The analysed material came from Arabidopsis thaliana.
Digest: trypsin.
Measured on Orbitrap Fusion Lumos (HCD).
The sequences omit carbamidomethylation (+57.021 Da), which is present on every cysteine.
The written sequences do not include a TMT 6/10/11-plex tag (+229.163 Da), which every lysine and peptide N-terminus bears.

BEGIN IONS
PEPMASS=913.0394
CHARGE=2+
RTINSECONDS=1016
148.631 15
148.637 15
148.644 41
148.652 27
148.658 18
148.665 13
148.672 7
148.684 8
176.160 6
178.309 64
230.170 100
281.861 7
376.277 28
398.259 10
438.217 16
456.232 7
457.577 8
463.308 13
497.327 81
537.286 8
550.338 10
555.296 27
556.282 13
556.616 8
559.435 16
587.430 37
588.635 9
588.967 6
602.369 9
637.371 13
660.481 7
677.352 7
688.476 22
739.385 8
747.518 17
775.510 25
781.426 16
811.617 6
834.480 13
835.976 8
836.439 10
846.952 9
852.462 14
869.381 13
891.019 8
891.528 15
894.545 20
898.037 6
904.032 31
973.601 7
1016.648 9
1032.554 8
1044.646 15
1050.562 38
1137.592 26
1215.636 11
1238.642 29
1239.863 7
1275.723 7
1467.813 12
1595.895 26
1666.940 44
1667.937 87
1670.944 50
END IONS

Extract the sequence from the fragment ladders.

A precursor at m/z 913.0394 with charge 2+ means a neutral mass of 1824.064 Da.

y series read C-terminus first; origin at water plus a proton (19.018):
y1 376.277: +357.259 = K(+229.16)
y2 463.308: +87.031 = S
y3 550.338: +87.030 = S
y4 637.371: +87.033 = S
y6 781.426: +144.055 = maybe G + S; order not shown
y7 852.462: +71.036 = A
y9 1050.562: +198.100 = maybe P + T; order not shown
y10 1137.592: +87.030 = S
y11 1238.642: +101.050 = T
Interval from the last y ion to the full peptide (MH+): 586.43 = K(+229.16) with the terminal +229.16

b ions in order from the N-terminus, measured from a proton (1.007):
b1 587.430: +586.423 = K(+229.16) with the terminal +229.16
b2 688.476: +101.046 = T
b3 775.510: +87.034 = S
b5 973.601: +198.091 = maybe P + T; order not shown
b6 1044.646: +71.045 = A
b? 1275.723: +231.077 = maybe A + C(+57.02); order not shown
Last b ion to whole peptide (MH+, less water): 531.34 = residues not identified by this step

Reading, N- to C-terminus: KTS(198.091 Da)A(144.055 Da)SSSK (unresolved stretches are given as masses).

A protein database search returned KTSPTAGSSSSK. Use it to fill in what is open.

198.091: PT, 198.100 by calculation
144.055: GS, 144.053 by calculation
Peptide mass: 1824.056 Da (calculated).

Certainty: 0.99
Marked peaks: whole tag at 230.17 | y1 at 376.28 | y2 at 463.31 | y3 at 550.34 | a1 at 559.44 | b1 at 587.43 | y4 at 637.37 | a2 at 660.48 | b2 at 688.48 | a3 at 747.52 | b3 at 775.51 | y6 at 781.43 | y7 at 852.46 | precursor-H2O++ at 904.03 | b5 at 973.60 | a6 at 1016.65 | y9-H2O at 1032.55 | b6 at 1044.65 | y9 at 1050.56 | y10 at 1137.59 | y11 at 1238.64 | b9 at 1275.72